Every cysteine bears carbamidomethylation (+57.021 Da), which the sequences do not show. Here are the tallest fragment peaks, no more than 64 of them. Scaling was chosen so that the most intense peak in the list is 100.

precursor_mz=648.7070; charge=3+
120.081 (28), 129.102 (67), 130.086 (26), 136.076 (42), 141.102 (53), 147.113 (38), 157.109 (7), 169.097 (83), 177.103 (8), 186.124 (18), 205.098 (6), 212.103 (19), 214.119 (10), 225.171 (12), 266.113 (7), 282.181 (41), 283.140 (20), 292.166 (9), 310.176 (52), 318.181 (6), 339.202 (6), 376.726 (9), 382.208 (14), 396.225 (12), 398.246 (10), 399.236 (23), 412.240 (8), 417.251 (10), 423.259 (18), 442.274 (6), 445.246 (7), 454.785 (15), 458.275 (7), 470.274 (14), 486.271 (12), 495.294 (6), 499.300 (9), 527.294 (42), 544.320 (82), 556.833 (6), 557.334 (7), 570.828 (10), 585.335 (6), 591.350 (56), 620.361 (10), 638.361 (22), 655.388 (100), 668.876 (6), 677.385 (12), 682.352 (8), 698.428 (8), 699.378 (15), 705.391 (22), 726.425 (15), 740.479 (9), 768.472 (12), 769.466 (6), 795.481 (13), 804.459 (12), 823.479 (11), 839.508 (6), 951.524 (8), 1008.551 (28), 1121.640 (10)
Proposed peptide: RLEAGKPALGFVNPALYK (prob. 0.99)
Modifications: none | Calculated mass: 1943.0993 Da | Precursor mass error: -0.0 ppm | Explained intensity: 81% | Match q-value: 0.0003 | Taxon: Planoprotostelium fungivorum | Observed mass: 1943.099 Da | Order not shown by the fragments: R1-E3, P14-A15
Annotation: 655.388: b6, 169.097: internal PA, 129.102: y1-H2O, 591.350: y5, 141.102: internal PA-CO, 310.176: y2, 136.076: imm Y, 527.294: b5, 282.181: internal PAL, 147.113: y1, 120.081: imm F, 1008.551: y9, 130.086: y1-NH3, 399.236: b3, 638.361: b6-NH3, 705.391: y6, 283.140: internal NPA, 212.103: internal NP, 186.124: internal GK, 423.259: y3, 382.208: b3-NH3, 470.274: b4, 795.481: a8, 677.385: b13^2, 804.459: y7, 486.271: internal PALGF, 396.225: internal NPAL, 823.479: b8, 417.251: internal LGFV, 620.361: b12^2, 1121.640: y10, 570.828: b11^2, 214.119: internal VN, 499.300: a5, 292.166: y2-H2O, 376.726: b7^2, 412.240: b8^2, 177.103: internal GF-CO, 951.524: y8, 445.246: internal PALY, 668.876: b13-NH3^2, 442.274: a4, 205.098: internal GF, 585.335: internal PALGFV, 318.181: internal LGF, 339.202: internal PALG

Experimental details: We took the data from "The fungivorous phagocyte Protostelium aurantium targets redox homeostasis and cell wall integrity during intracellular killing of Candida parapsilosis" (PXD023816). Species in the dataset: Lodderomyces parapsilosis and Planoprotostelium fungivorum. Conditions of this sample: material: amoeba trophozoite cytoplasmic granules; medium: 2 mM phosphate buffer with Candida parapsilosis as food; extract: 2% acetic acid extract of membrane pellet, 10 kDa concentrated. Peptides were produced with trypsin as the protease. Instrument of acquisition: Q Exactive HF.